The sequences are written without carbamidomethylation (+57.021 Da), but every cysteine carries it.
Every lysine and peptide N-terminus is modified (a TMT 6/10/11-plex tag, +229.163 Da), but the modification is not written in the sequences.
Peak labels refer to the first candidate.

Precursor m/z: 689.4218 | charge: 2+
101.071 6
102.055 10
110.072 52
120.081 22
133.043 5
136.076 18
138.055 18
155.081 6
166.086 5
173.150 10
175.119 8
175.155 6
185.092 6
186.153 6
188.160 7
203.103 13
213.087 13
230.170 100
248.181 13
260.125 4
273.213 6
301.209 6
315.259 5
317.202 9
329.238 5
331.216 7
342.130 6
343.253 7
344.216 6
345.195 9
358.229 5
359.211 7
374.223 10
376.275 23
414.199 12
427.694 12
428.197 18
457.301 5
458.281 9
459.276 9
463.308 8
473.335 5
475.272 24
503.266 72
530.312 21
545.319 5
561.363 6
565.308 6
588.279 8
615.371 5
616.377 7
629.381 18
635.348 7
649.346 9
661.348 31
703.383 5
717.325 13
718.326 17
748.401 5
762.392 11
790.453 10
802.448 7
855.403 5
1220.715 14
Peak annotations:
| m/z | ion |
|---|---|
| 376.275 | y1 |
| 463.308 | y2 |
| 345.195 | b1 |
| 545.319 | b3 |
| 703.383 | b5 |
| 802.448 | b6 |
| 358.229 | y5-NH3++ |
| 317.202 | a1 |
| 230.170 | intact tag |
Candidate: DSLTGVLSK
ID confidence: more likely than not
Close rivals: nothing close

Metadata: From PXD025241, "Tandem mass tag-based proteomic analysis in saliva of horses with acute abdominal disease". The sample was sourced from Equus caballus. The sample: material: saliva; mixed conditions: acute abdominal disease and healthy horses with pooled internal standard. enzyme=trypsin. Acquired on Q Exactive Plus.